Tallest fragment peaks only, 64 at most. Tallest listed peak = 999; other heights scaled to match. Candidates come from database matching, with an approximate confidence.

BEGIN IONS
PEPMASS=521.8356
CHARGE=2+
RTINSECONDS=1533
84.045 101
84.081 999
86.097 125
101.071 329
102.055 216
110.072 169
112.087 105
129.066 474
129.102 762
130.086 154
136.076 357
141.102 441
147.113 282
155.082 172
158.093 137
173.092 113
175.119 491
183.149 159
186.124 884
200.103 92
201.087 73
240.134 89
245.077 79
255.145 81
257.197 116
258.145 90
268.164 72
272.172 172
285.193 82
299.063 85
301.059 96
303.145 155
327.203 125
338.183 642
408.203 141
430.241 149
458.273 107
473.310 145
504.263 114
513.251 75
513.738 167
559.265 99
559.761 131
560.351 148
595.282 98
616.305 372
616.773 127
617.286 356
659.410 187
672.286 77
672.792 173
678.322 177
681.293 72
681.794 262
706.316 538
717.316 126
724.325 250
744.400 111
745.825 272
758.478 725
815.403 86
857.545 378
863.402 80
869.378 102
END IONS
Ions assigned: {"y(1)": 147.113, "y(4)": 473.310, "y(6)": 659.410, "y(7)": 758.478, "y(8)": 857.545, "b(1)": 186.124, "b(2)": 285.193, "y(1)-H2O": 129.102, "y(1)-NH3": 130.086, "b(2)-NH3": 268.164, "a(2)": 257.197, "internal PTK": 327.203, "Imm-K-NH3": 84.081}
Sequence: [Carbamidomethyl]-KVVVSPTKK 50% / K[Carbamidomethyl]VVVSPTKK 40%
Localization is not certain.
Organism: Homo sapiens
Neutral mass: 1041.657 Da

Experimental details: Sample origin: Homo sapiens. Enzyme used for proteolysis: trypsin. Instrument: Q Exactive HF, HCD.